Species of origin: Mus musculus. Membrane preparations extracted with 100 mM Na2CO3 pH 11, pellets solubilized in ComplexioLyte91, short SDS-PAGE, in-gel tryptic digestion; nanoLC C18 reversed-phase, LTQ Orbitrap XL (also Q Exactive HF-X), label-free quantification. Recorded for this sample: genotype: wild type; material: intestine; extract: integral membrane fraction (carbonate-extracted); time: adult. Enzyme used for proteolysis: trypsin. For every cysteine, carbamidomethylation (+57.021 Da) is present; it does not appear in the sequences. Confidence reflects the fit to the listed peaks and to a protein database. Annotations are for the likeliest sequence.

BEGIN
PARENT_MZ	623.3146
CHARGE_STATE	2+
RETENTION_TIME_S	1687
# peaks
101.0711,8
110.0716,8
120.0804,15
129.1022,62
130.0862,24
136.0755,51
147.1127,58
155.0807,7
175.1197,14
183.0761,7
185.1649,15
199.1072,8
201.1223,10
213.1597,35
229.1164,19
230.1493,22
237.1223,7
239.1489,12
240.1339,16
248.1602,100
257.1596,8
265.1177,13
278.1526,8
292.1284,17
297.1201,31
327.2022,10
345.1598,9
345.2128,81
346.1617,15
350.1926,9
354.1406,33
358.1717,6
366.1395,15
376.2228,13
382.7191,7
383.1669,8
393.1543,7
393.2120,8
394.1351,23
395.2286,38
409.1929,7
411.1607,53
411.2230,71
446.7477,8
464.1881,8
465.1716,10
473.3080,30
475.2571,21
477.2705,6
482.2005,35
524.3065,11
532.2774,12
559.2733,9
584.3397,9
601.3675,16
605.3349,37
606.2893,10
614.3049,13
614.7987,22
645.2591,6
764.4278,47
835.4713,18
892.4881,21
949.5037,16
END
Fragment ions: 147.11 [y1 +K], 248.16 [y2 +T], 345.21 [y3 +P], 473.31 [y4 +K], 601.37 [y5 +Q], 764.43 [y6 +Y], 382.72 [y6++], 835.47 [y7 +A], 892.49 [y8 +G], 446.75 [y8++], 949.50 [y9 +G], 475.26 [y9++], 532.28 [y10++ +N], 183.08 [b2 +(-17.03)-QA], 297.12 [b3 +N], 354.14 [b4 +G], 411.16 [b5 +G], 482.20 [b6 +A], 645.26 [b7 +Y], 129.10 [y1-H2O], 130.09 [y1-NH3], 230.15 [y2-H2O], 327.20 [y3-H2O], 584.34 [y5-NH3], 393.15 [b5-H2O], 394.14 [b5-NH3], 464.19 [b6-H2O], 465.17 [b6-NH3], 155.08 [a2], 383.17 [a5], 614.30 [precursor-H2O++], 614.80 [precursor-NH3++], 199.11 [PT internal], 257.16 [QK internal], 292.13 [YQ internal], 101.07 [imm Q], 136.08 [imm Y]
Assignment: (-17.03)-QANGGAYQKPTK (0.99)
Elemental formula: C54H84N16O18 | Monoisotopic mass: 1244.6150 Da | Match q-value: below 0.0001 | Source protein: Syndecan-1 (Sdc1, P18828) | Taxon: Mus musculus | Residues whose order the peaks leave open: Q1-A2